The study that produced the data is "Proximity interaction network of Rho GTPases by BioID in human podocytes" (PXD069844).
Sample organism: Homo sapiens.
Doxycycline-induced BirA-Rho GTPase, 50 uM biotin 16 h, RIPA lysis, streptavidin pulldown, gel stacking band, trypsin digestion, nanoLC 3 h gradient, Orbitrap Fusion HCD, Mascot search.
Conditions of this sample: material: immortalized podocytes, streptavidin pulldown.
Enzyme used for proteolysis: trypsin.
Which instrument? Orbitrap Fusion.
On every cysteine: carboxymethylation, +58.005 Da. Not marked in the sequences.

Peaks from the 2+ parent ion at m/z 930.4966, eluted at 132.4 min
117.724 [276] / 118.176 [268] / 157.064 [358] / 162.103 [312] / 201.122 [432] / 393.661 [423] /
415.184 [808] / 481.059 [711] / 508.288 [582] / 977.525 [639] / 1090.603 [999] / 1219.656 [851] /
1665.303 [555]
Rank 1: IGDELLEINNQILYGR (0.90)
Theoretical neutral mass: 1858.9789 Da | Cleavages seen: 5 of 15 | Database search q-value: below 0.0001 | Taxon: Homo sapiens | Measured neutral mass: 1858.979 Da | Residues the ladder does not order: I1-E4, N9-I12, L13-R16
Explained peaks: 508.29 y4, 977.53 y8, 1090.60 y9, 1219.66 y10, 415.18 b4